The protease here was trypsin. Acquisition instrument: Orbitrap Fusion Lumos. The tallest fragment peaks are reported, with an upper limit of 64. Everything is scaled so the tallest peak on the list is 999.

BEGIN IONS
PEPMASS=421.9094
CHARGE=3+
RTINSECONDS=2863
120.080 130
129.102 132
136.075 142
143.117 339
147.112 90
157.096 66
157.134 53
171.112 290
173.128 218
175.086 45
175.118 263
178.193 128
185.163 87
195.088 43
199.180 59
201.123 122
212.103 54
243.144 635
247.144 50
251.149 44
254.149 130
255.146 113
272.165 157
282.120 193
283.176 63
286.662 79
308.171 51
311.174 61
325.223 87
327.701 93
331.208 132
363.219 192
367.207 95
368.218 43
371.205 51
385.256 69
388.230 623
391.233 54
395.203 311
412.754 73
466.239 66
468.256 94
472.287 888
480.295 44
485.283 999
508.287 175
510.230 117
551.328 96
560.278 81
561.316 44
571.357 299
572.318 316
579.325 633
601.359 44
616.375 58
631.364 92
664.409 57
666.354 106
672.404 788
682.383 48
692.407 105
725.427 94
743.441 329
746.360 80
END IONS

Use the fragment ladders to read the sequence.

The uncharged mass of the precursor at m/z 421.9094 (3+) is 1262.706 Da.

From the C-terminus, the y series, with water plus one proton (19.018) as its origin:
y1 175.118: +156.100 = R
y(n) 331.208: +156.090 = a gap that could be R, or G + V
y(n) 388.230: +57.022 = G
y(n) 485.283: +97.053 = P
y(n) 572.318: +87.035 = S
Beyond the last y ion, up to the whole peptide (MH+): 691.40 = an unread stretch

b ladder (N-terminus first), start = proton (1.007):
b(n) 282.120: +281.113 = an unread stretch
b(n) 395.203: +113.083 = L/I
b(n) 508.287: +113.084 = L/I
b(n) 579.325: +71.038 = A
b(n) 692.407: +113.082 = L/I

Result: (281.113 Da)LLALSPG(156.090 Da)R, incomplete where a mass is shown. Read L as L or I.

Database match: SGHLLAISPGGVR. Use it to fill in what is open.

281.113: SGH, 281.112 by calculation
156.090: GV, 156.090 by calculation
Its calculated mass is 1262.710 Da, and the precursor gives 1262.706.

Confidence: 99%
Ions assigned: 129.10 [internal-GV-CO], 157.10 [internal-GV], 173.13 [internal-IS-CO], 175.12 [y1], 195.09 [internal-GH], 201.12 [internal-IS], 212.10 [internal-PGG], 243.14 [y5^2], 251.15 [internal-HL], 282.12 [b3], 286.66 [y6^2], 308.17 [internal-GHL], 311.17 [internal-PGGV], 331.21 [y3], 367.21 [a4], 371.21 [y4-NH3], 388.23 [y4], 395.20 [b4], 468.26 [y5-NH3], 480.30 [a5], 485.28 [y5], 508.29 [b5], 551.33 [y11-H2O^2], 561.32 [b6-H2O], 572.32 [y6], 579.33 [b6], 664.41 [a7], 692.41 [b7]
Apparently also in the isolation window: VATVSLPR, 2+, precursor 421.76. Ions: 171.11 [b2], 385.26 [y3], 472.29 [y4], 571.36 [y5], 672.40 [y6], 743.44 [y7]